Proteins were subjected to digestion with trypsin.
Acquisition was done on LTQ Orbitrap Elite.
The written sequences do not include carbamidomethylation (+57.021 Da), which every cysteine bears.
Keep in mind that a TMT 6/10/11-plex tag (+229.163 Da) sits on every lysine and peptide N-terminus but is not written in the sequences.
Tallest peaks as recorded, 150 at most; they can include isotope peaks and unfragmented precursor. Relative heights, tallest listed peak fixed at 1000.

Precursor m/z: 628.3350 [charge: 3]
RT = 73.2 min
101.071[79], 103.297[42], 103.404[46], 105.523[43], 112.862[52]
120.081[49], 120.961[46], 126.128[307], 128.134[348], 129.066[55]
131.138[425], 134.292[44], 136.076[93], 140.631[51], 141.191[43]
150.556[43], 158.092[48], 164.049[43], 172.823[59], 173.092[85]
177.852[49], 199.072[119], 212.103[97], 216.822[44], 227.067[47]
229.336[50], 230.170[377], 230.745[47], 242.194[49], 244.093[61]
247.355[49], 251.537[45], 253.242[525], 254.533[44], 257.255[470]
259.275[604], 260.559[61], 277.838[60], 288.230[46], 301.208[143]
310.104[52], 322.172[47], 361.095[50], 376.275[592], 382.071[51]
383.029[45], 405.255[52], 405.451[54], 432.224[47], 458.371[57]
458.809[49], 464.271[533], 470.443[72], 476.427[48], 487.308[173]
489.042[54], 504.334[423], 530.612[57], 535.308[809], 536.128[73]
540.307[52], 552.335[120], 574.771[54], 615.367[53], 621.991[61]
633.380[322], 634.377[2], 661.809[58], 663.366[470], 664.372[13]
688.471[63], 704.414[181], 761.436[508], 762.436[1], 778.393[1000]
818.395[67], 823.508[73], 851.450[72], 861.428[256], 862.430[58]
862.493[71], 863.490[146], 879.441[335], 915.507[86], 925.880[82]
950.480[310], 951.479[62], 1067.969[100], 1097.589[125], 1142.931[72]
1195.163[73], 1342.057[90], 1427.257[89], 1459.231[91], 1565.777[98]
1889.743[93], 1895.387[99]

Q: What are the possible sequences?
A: AYAQDTAATGAEQK
Assignment confidence: 0.99

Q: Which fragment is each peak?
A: y1 +K (376.275), y2 +Q (504.334), y3 +E (633.380), y4 +A (704.414), y5 +G (761.436), b1 +A (301.208), b2 +Y (464.271), b3 +A (535.308), b4 +Q (663.366), b5 +D (778.393), b6 +T (879.441), b7 +A (950.480), y2-NH3 (487.308), y3-H2O (615.367), y7-H2O (915.507), y13-NH3 (1565.777), b6-H2O (861.428), a6 (851.450), int(GA) (129.066), int(TA) (173.092), int(QD) (244.093), immonium Q (101.071), immonium Y (136.076), tag ion (230.170), reporter (126.128), reporter (128.134), reporter (131.138), b4 isotope (664.372), y5 isotope (762.436), b6-H2O isotope (862.430), b7 isotope (951.479)

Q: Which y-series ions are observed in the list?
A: y1, y2, y3, y4 and y5.

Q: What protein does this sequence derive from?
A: Uncharacterized protein (MGAL_10B068436, A0A8B6HIH3), residues 321 to 334; the same sequence is also encoded elsewhere (other genes: 1).

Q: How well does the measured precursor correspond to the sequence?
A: From the calculated m/z, 628.3352, an error of -0.3 ppm follows.

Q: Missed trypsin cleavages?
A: There are none.